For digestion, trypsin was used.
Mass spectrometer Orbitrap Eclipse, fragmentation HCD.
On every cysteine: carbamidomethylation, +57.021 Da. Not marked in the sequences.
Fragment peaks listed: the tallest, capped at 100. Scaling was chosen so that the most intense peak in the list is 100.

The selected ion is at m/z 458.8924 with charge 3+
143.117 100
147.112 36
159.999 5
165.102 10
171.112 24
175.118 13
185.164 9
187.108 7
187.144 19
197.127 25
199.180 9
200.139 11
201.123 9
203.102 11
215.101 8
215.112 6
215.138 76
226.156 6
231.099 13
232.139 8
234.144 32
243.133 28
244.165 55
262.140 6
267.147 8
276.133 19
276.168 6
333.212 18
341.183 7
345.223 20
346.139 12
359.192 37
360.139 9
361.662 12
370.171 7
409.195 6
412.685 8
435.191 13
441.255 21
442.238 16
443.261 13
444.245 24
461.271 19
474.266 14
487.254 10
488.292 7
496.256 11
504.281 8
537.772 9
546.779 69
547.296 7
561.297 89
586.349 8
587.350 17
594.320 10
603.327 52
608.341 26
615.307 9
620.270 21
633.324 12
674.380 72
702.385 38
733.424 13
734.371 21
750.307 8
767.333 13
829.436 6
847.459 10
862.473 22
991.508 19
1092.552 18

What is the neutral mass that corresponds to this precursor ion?
Applying (m/z − 1.00728) × 3 yields 1373.655 Da.

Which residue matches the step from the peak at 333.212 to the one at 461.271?
With a residue mass of 128.059, glutamine (Q) matches the gap of 128.059.

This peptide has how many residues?
Number of residues: 11.

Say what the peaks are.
[(147.112, "y_1"), (234.144, "y_2"), (608.341, "y_5"), (444.245, "y_4-NH3"), (620.270, "b_5"), (461.271, "y_4"), (333.212, "y_3"), (443.261, "y_4-H2O"), (767.333, "b_6"), (750.307, "b_6-NH3"), (276.168, "b_2")]

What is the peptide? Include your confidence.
{"FKDDNFFQVSK": 0.99}
Further peaks fit a co-eluting peptide: AVITEEFKVPDK, 3+, precursor 459.25. Ions: b_2 171.112, y_2 262.140, y_3 359.192, y_6 733.424, y_8 991.508, y_9 1092.552